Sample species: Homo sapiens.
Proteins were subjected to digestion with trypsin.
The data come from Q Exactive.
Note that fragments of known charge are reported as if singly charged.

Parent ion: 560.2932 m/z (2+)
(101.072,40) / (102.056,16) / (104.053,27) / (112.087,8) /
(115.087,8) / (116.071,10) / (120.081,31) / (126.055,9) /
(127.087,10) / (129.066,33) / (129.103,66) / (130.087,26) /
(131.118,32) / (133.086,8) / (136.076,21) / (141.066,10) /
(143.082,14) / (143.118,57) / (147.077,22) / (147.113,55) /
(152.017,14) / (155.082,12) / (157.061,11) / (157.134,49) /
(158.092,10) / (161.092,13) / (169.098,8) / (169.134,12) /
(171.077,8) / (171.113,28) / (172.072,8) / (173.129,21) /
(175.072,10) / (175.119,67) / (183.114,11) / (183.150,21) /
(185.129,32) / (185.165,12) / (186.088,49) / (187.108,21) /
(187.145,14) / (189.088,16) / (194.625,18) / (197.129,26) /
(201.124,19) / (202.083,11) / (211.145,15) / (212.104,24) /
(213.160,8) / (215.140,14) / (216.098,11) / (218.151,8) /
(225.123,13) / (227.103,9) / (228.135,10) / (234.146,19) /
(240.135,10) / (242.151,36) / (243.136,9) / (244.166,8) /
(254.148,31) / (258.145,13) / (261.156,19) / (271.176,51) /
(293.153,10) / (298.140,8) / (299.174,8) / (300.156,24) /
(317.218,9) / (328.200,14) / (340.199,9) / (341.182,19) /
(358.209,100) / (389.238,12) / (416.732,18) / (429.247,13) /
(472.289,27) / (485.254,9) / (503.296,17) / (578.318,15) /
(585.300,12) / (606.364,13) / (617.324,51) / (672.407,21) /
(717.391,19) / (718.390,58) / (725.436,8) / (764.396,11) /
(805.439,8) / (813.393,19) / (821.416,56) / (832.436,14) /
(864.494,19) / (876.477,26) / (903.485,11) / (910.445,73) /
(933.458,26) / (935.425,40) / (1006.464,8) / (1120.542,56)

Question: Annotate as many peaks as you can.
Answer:
mz,ion
147.113,y1 +K
261.156,y2 +N
358.209,y3 +P
429.247,y4 +A
617.324,y6 +ST
764.396,y7 +F
821.416,y8 +G
129.066,b2 +GA
186.088,b3 +G
299.174,b4 +L
129.103,y1-H2O
130.087,y1-NH3
340.199,y3-H2O
341.182,y3-NH3
485.254,b6-H2O
101.072,a2
158.092,a3
271.176,a4
228.135,internal GLG
242.151,internal AGL
120.081,imm F

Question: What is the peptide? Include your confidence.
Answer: GAGLGFSTAPNK (99%)

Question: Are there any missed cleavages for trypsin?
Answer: No site was missed.

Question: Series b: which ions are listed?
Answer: b2, b3 and b4.

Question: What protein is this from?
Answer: Lysine-rich nucleolar protein 1 (KNOP1, Q1ED39), residues 431 to 442.

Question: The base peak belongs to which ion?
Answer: Ion: y3. m/z: 358.209. Corresponds to the last 3 residues (PNK), charge 1+.